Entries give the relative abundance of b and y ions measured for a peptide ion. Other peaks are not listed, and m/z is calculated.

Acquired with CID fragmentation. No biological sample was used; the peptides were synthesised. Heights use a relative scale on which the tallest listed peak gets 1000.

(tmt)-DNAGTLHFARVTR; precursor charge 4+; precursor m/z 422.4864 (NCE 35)
175.119	17 = y1
296.172	305 = y7+++
301.690	51 = y5++
333.866	153 = y8+++
345.197	136 = b1
367.549	136 = y9+++
375.235	288 = y3
386.556	203 = y10+++
410.235	203 = y11+++
438.237	51 = b10+++
443.754	1000 = y7++
448.249	34 = y12+++
459.240	593 = b2
469.748	51 = b7++
500.296	542 = y8++
504.942	51 = b12+++
530.277	136 = b3
531.336	51 = y4
543.282	34 = b8++
550.820	441 = y9++
579.331	542 = y10++
587.299	136 = b4
688.346	102 = b5
801.430	34 = b6

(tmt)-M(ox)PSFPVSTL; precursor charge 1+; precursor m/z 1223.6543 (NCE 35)
377.206	130 = b1
516.303	190 = y5
561.290	90 = b3
663.371	100 = y6
708.359	830 = b4
805.412	30 = b5
847.456	1000 = y8
904.480	410 = b6
991.512	250 = b7
1092.560	390 = b8

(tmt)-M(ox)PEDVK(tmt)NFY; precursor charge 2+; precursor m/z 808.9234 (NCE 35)
377.206	300 = b1
587.831	80 = b6++
603.301	50 = b3
620.824	40 = y8++
644.852	150 = b7++
718.328	820 = b4
817.396	10 = b5
899.519	1000 = y5
1014.546	120 = y6
1143.588	10 = y7
1240.641	900 = y8

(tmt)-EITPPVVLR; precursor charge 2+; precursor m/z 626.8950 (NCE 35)
175.119	20 = y1
288.203	60 = y2
340.726	20 = y6++
359.213	830 = b1
387.271	40 = y3
447.792	20 = y8++
472.297	560 = b2
486.340	20 = y4
573.345	1000 = b3
583.393	270 = y5
670.397	20 = b4
680.445	920 = y6
767.450	30 = b5
781.493	770 = y7
866.518	630 = b6
894.577	880 = y8
965.587	530 = b7
1078.671	390 = b8

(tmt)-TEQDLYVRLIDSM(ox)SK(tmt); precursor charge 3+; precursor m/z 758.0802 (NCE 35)
617.835	36 = b8++
697.375	286 = y4
703.346	214 = b4
785.447	214 = y11++
788.433	1000 = b11++